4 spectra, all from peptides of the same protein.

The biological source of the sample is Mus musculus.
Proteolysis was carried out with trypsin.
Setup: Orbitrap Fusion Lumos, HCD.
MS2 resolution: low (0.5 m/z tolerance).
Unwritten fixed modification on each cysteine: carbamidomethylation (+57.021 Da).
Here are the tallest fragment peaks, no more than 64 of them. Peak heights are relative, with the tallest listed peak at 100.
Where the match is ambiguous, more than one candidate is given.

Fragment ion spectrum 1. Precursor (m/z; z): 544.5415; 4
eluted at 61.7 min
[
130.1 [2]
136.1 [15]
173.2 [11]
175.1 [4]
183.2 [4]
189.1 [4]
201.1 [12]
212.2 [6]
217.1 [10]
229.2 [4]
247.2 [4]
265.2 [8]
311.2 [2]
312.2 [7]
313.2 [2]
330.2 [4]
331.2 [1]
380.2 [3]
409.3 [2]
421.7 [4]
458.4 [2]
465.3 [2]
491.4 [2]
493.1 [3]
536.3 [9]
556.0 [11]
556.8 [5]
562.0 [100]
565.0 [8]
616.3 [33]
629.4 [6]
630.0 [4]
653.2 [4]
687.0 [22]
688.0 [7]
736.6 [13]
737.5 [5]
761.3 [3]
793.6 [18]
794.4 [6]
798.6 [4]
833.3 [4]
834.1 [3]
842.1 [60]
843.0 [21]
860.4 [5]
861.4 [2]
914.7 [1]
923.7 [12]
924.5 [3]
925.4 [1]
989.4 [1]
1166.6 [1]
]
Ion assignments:
mz,ion
175.1,y1 +R
565.0,y9(2+)
629.4,y10(2+) +E
687.0,y11(2+) +D
736.6,y12(2+) +V
793.6,y13(2+) +N
842.1,y14(2+) +P
562.0,y14(3+)
923.7,y15(2+) +Y
616.3,y15(3+)
201.1,b2 +LS
330.2,b3 +E
493.1,b4 +Y
183.2,b2-H2O
312.2,b3-H2O
173.2,a2
465.3,a4
556.0,y9-H2O(2+) or y14-H2O(3+)
136.1,immonium Y
ID: LSEYPNVDELRNLDLTKR
Probability: 0.99
Alternative assignments: -

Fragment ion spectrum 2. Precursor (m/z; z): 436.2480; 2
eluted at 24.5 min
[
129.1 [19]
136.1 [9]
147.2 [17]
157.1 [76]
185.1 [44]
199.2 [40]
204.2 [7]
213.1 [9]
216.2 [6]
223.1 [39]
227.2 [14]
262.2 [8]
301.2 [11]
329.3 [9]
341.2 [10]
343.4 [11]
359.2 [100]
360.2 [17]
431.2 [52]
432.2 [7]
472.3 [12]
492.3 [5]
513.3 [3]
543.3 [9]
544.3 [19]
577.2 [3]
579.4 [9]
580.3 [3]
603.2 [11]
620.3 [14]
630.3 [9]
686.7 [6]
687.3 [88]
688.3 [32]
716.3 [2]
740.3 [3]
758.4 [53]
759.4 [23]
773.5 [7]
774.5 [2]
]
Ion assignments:
mz,ion
147.2,y1 +K
262.2,y2 +D
359.2,y3 +P
472.3,y4 +L
543.3,y5 +A
630.3,y6 +S
687.3,y7 +G
758.4,y8 +A
185.1,b2 +LA
329.3,b4 +GS
513.3,b6 +AL
129.1,y1-H2O
341.2,y3-H2O
740.3,y8-H2O
157.1,a2
301.2,a4
360.2,y3 iso1
688.3,y7 iso1
759.4,y8 iso1
ID: LAGSALPDK
Probability: 0.99
Alternative assignments: -

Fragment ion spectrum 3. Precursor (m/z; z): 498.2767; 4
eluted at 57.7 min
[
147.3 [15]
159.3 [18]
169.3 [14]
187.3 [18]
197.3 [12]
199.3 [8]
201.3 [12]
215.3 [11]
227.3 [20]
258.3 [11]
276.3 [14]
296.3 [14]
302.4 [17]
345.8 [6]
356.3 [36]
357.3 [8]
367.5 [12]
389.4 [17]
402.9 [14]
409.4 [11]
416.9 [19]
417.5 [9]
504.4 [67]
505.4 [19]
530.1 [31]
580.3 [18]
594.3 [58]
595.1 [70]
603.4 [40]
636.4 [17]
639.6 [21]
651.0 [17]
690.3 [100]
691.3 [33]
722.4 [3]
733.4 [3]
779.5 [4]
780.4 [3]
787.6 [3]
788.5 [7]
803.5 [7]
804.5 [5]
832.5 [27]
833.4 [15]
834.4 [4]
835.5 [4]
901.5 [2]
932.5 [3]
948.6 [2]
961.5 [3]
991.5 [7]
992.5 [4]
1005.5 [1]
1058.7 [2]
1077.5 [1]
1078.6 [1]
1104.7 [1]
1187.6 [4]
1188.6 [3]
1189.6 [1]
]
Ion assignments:
mz,ion
147.3,y1 +K
276.3,y2 +E
389.4,y3 +L
504.4,y4 +D
603.4,y5 +V
302.4,y5(2+)
690.3,y6 +S
345.8,y6(2+)
803.5,y7 +I
932.5,y8 +E
580.3,y10(2+) +PE
159.3,b2 +SA
296.3,b3 +H
409.4,b4 +L
636.4,b6 +KV
733.4,b7 +P
367.5,b7(2+)
832.5,b8 +V
416.9,b8(2+)
1058.7,b10 +PE
530.1,b10(2+)
1187.6,b11 +E
594.3,b11(2+)
651.0,b12(2+) +I
258.3,y2-H2O
505.4,y4 iso1
691.3,y6 iso1
833.4,b8 iso1
1188.6,b11 iso1
ID: SAHLKVPVPEEISVDLEK
Probability: 0.99
Alternative assignments: -

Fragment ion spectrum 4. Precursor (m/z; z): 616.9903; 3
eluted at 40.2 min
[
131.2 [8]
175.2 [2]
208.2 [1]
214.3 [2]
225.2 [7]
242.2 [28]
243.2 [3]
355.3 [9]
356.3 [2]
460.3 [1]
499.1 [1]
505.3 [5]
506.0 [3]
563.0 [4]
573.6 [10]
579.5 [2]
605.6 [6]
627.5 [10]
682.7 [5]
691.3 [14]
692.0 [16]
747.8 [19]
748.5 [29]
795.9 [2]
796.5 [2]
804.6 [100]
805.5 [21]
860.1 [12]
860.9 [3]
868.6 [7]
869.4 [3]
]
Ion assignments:
mz,ion
505.3,y8(2+)
563.0,y9(2+) +D
627.5,y10(2+) +E
691.3,y11(2+) +Q
747.8,y12(2+) +L
804.6,y13(2+) +L
868.6,y14(2+) +Q
242.2,b2 +LQ
355.3,b3 +L
225.2,b2-NH3
356.3,b3 iso1
ID: LQLLQEDYNRTATQR
Probability: 0.99
Alternative assignments: -

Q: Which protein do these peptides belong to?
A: Rho guanine nucleotide exchange factor 12 (Arhgef12, Q8R4H2).